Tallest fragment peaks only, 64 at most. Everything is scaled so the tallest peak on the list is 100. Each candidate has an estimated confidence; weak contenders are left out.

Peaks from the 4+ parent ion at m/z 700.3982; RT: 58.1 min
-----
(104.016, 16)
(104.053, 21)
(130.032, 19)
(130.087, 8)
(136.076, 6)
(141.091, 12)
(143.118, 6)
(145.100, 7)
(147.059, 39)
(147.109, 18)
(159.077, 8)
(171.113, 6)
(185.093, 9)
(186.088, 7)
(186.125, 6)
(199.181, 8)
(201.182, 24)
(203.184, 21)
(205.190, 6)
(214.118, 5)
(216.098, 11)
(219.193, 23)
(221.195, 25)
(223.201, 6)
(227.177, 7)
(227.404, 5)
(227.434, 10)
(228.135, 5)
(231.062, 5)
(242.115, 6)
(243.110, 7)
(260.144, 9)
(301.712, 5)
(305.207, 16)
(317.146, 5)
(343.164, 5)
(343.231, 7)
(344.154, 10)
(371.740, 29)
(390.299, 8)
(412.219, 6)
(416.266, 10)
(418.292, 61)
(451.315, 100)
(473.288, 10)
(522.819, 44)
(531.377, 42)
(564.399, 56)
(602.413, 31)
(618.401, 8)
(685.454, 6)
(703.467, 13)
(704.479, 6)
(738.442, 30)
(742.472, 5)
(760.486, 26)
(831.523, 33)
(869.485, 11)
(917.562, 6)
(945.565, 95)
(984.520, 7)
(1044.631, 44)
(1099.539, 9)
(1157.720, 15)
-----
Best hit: [iTRAQ8plex]-ILATGANVILTTGGIDDMC[Propionamide]LK[iTRAQ8plex] (highly likely)
Mods: an iTRAQ 8-plex tag on the N-terminus, propionamide on C19 and an iTRAQ 8-plex tag on K21 | Precursor mass error: +3.4 ppm | Explained intensity: 62% | Backbone bonds with an ion: 15 of 20 | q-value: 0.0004
Peak assignments:
451.315  y_1 +K[iTRAQ8plex]
564.399  y_2 +L
738.442  y_3 +C[Propionamide]
869.485  y_4 +M
984.520  y_5 +D
1099.539  y_6 +D
418.292  b_1 +[iTRAQ8plex]-I
531.377  b_2 +L
602.413  b_3 +A
703.467  b_4 +T
760.486  b_5 +G
831.523  b_6 +A
945.565  b_7 +N
1044.631  b_8 +V
1157.720  b_9 +I
685.454  b_4-H2O
742.472  b_5-H2O
390.299  a_1
917.562  a_7
143.118  internal GI-CO
159.077  internal TG
171.113  internal GI
186.088  internal AN
199.181  internal IL-CO
214.118  internal NV
216.098  internal TGG
227.177  internal IL
228.135  internal GGI
231.062  internal DD
317.146  internal TTGG
344.154  internal TGAN
104.053  imm. M

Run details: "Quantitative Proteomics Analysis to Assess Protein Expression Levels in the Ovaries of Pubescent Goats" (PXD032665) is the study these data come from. Sample species: Capra hircus. The sample: strain: Anhui white goat; material: ovary; itraq mix: prepubertal and pubertal ovaries. Proteins were proteolysed with trypsin. Recorded on Q Exactive HF.